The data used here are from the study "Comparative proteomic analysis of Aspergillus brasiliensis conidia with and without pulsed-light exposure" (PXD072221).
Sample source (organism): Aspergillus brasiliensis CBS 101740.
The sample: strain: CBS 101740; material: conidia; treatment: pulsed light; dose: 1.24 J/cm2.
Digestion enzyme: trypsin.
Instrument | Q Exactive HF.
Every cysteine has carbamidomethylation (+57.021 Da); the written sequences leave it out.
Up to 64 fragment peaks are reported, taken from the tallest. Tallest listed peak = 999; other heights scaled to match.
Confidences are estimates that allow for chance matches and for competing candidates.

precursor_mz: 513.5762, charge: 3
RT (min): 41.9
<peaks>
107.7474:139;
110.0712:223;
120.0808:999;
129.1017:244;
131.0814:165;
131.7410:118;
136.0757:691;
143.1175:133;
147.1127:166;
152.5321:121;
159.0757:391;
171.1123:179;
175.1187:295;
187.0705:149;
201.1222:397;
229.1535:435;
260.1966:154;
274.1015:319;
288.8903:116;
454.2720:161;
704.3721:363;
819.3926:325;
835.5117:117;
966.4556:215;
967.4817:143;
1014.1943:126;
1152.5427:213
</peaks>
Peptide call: TGDIGEFDSYGHLK (0.99)
Elemental formula: C68H99N17O24
Calculated monoisotopic mass: 1537.7049 Da
Intensity explained: 72%
Backbone bonds with an ion: 9 of 13
From protein: AMP-dependent synthetase/ligase domain-containing protein (ASPBRDRAFT_43208, A0A1L9UJP5)
Residues: 544-557
Protein's organism: Aspergillus brasiliensis
Measured neutral mass: 1537.707 Da
Residues the ladder does not order: T1-G2, G5-E6, S9-Y10, G11-H12
Peak annotations: {"147.1127": "y1", "260.1966": "y2", "454.2720": "y4", "704.3721": "y6", "819.3926": "y7", "966.4556": "y8", "1152.5427": "y10", "159.0757": "b2", "274.1015": "b3", "129.1017": "y1-H2O", "131.0814": "a2", "143.1175": "int. IG-CO", "171.1123": "int. IG", "187.0705": "int. GE", "110.0712": "Imm-H", "120.0808": "Imm-F", "136.0757": "Imm-Y"}